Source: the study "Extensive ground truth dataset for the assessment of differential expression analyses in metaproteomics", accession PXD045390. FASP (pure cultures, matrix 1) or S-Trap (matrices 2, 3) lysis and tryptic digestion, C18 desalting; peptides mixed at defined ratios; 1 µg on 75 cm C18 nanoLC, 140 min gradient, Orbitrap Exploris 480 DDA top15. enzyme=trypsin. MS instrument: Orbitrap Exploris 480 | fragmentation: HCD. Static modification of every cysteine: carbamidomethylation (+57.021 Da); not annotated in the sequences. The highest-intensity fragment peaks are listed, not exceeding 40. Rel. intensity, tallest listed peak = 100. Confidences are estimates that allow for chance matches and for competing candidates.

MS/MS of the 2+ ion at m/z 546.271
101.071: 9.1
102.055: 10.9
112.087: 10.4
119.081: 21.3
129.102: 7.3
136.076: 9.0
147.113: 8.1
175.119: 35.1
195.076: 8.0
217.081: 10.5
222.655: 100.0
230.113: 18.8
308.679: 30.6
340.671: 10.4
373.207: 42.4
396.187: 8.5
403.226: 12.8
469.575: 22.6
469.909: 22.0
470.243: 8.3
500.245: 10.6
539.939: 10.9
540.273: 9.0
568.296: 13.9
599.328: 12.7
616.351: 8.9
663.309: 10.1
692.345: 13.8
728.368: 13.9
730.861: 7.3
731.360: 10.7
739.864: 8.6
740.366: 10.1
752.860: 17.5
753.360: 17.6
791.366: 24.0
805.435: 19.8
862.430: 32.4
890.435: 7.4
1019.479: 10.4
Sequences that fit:
#1 TQGFDAVPEK | 90%
PTMs: none | Elemental formula: C48H74N12O17 | Calculated monoisotopic mass: 1090.5295 Da | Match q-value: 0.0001 | Observed mass: 1090.527 Da | Order not shown by the fragments: T1-Q2, G3-V7, P8-E9
Peaks accounted for:
147.113  y1
373.207  y3
862.430  y8
230.113  b2
129.102  y1-H2O
101.071  Q immonium
102.055  E immonium